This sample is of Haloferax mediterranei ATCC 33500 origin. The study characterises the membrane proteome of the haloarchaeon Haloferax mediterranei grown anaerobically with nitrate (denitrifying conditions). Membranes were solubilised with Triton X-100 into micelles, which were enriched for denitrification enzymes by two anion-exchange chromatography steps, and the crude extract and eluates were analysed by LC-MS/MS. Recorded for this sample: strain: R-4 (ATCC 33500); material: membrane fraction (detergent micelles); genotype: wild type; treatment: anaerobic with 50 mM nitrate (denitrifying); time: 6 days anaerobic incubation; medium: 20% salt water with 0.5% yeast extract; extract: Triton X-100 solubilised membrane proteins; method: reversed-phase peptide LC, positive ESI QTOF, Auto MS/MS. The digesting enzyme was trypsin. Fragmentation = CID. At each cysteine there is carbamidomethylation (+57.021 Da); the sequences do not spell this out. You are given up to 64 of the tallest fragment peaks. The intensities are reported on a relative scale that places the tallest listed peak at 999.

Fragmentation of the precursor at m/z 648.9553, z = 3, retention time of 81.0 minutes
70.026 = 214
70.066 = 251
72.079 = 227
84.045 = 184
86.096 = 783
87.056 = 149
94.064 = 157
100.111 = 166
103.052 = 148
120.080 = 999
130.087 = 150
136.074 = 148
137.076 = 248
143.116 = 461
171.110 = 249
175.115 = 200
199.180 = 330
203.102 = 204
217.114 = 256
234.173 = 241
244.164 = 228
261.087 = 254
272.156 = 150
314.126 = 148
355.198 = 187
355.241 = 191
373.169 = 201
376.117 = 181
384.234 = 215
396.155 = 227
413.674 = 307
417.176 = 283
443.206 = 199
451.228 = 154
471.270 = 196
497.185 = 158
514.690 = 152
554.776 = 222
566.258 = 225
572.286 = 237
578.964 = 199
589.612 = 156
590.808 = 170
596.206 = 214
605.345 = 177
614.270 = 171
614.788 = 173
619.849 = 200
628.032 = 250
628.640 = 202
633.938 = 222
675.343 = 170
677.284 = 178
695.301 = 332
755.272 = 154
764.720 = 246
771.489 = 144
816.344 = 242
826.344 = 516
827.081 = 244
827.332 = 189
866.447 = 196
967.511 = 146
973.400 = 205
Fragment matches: y3+ 451.228, y4+ 566.258, y5+ 695.301, y6+ 826.344, y6++ 413.674, y7+ 973.400, b2+ 171.110, b3+ 272.156, y3-H2O++ 217.114, y5-H2O+ 677.284, a2+ 143.116, a3+ 244.164, internal MED 376.117, imm. E-H2O 84.045, imm. L/I 86.096, imm. N 87.056, imm. F 120.080
Match: GITQEEANEFMEDFER
Reliability: good
Other candidates: -
Mods: none
Molecular formula: C82H121N21O32S
Error: +12.0 ppm
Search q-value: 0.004